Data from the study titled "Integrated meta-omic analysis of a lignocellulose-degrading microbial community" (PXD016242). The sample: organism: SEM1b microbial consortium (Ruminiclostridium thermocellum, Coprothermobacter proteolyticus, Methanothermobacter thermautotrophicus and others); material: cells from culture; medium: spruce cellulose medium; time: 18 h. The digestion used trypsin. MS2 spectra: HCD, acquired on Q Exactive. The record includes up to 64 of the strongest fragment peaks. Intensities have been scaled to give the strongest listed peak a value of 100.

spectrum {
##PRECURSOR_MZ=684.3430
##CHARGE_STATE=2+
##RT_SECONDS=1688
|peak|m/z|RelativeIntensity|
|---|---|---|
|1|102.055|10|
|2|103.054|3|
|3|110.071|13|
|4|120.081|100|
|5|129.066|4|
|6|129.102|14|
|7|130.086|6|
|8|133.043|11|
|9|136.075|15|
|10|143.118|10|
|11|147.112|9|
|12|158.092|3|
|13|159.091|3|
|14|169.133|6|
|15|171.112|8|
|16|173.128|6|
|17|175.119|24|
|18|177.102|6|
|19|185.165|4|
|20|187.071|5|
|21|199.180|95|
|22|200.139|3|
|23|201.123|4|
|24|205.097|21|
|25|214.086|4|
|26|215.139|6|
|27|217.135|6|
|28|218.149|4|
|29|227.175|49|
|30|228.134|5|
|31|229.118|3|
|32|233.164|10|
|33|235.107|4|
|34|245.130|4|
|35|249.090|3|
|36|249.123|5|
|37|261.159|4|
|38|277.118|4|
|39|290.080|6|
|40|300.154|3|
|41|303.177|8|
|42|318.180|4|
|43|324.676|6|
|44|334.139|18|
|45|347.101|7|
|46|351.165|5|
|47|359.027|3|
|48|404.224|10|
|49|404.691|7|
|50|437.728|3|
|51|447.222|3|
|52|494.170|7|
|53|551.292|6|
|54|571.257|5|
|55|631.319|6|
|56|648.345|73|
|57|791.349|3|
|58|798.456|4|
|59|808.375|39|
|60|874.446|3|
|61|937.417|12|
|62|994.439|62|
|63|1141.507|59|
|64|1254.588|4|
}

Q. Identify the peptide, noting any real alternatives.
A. {"LLFGEC(cam)PFTQR": "very strong"}

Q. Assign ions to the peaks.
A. 120.081 (imm. F); 199.180 (a2); 648.345 (y5); 994.439 (y8); 1141.507 (y9); 227.175 (b2); 808.375 (y6); 175.119 (y1); 205.097 (int. FG); 334.139 (int. FGE); 937.417 (y7); 133.043 (imm. C(cam)); 102.055 (imm. E); 404.224 (y3); 233.164 (int. LF-CO); 303.177 (y2); 494.170 (int. FGEC(cam)); 347.101 (int. GEC(cam)); 404.691 (y6^2); 290.080 (int. EC(cam)); 177.102 (int. FG-CO); 324.676 (y5^2); 551.292 (y4); 217.135 (int. PF-CO); 631.319 (y5-NH3); 187.071 (int. GE); 571.257 (y9^2); 249.123 (int. FT); 261.159 (int. LF); 318.180 (int. LFG); 245.130 (int. PF); 1254.588 (y10); 158.092 (y1-NH3); 791.349 (y6-NH3); 447.222 (int. LFGE)

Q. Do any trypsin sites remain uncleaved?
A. None.

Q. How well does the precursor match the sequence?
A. The theoretical value, m/z 684.3425, yields a relative error of +0.8 ppm.

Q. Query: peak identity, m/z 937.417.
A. The m/z 937.417 peak is y7, meaning the last 7 residues (ECPFTQR), charge 1+.